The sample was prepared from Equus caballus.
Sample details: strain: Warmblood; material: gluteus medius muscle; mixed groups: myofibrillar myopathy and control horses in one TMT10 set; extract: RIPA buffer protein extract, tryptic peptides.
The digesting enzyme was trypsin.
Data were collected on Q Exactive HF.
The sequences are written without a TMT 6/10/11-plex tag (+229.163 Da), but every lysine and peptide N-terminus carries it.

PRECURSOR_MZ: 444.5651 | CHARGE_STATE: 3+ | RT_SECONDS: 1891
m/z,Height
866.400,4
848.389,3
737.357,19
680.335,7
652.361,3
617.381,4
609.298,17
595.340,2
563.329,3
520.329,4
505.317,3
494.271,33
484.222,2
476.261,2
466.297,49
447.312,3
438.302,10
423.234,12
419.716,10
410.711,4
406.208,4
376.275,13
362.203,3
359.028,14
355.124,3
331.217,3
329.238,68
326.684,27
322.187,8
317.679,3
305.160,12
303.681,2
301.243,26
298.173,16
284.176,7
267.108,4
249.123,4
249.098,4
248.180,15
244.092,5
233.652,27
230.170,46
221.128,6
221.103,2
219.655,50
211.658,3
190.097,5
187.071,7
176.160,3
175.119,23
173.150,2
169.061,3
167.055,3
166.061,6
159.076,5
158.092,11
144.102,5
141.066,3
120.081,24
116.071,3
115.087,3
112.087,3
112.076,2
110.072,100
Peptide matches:
#1 VHEGADATFR | secure
Molecular formula: C55[13C]4H91N16[15N]O18 | Theoretical neutral mass: 1330.6833 Da | Mass error: -7.3 ppm | Intensity explained: 79% | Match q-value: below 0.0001 | From protein: Obscurin (OBSCN, A0A9L0SKN7) | Observed mass: 1330.673 Da | Order taken from the database: none
Fragment annotation: 175.12 y1, 322.19 y2, 423.23 y3, 494.27 y4, 609.30 y5, 680.34 y6, 737.36 y7, 866.40 y8, 329.24 b1, 466.30 b2, 233.65 b2 2+, 595.34 b3, 298.17 b3 2+, 652.36 b4, 326.68 b4 2+, 362.20 b5 2+, 419.72 b6 2+, 158.09 y1-NH3, 305.16 y2-NH3, 406.21 y3-NH3, 476.26 y4-H2O, 848.39 y8-H2O, 317.68 b4-H2O 2+, 410.71 b6-H2O 2+, 301.24 a1, 438.30 a2, 159.08 int. EG-CO, 169.06 int. EG-H2O, 187.07 int. EG, 221.13 int. TF-CO, 244.09 int. GAD, 249.10 int. HE-H2O, 249.12 int. TF, 267.11 int. HE, 110.07 imm H, 112.09 imm R-NH3, 120.08 imm F, 230.17 cleaved tag